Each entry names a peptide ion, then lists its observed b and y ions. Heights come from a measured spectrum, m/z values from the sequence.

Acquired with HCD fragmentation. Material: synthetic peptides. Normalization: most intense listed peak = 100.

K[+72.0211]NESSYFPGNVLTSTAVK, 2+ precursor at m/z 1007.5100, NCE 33
(147.11 25%)(y1) (246.18 9%)(y2) (315.17 61%)(b2) (317.22 8%)(y3) (444.21 40%)(b3)
(505.30 11%)(y5) (606.35 31%)(y6) (719.43 12%)(y7) (928.40 25%)(b7) (1086.62 100%)(y11)
(1233.68 33%)(y12) (1396.75 10%)(y13) (1570.81 12%)(y15)

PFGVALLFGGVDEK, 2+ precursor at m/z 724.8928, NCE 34
(147.11 14%)(y1) (245.13 47%)(b2) (276.16 25%)(y2) (302.15 100%)(b3) (391.18 24%)(y3)
(401.22 31%)(b4) (472.26 27%)(b5) (490.25 7%)(y4) (547.27 21%)(y5) (585.34 20%)(b6)
(604.29 58%)(y6) (698.42 6%)(b7) (751.36 72%)(y7) (845.49 3%)(b8) (864.45 54%)(y8)
(959.53 7%)(b10) (977.53 39%)(y9) (1048.57 73%)(y10) (1147.64 8%)(y11) (1204.66 54%)(y12)
(1351.73 21%)(y13)

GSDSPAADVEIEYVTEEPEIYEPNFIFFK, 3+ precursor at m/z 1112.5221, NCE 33
(145.06 20%)(b2) (147.11 77%)(y1) (441.25 45%)(y3) (554.33 43%)(y4) (800.34 30%)(b9)
(912.50 100%)(y7) (929.38 36%)(b10) (1041.54 40%)(y8) (1171.51 36%)(b12) (1204.60 67%)(y9)
(1543.78 66%)(y12)

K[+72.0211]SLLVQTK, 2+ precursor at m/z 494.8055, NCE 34
(147.11 24%)(y1) (248.16 53%)(y2) (288.16 47%)(b2) (376.22 47%)(y3) (401.24 59%)(b3)
(475.29 64%)(y4) (514.32 15%)(b4) (588.37 67%)(y5) (613.39 5%)(b5) (701.46 96%)(y6)
(788.49 100%)(y7)

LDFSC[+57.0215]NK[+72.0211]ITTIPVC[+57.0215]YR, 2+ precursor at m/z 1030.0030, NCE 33
(175.12 100%)(y1) (229.12 37%)(b2) (338.18 56%)(y2) (376.19 21%)(b3)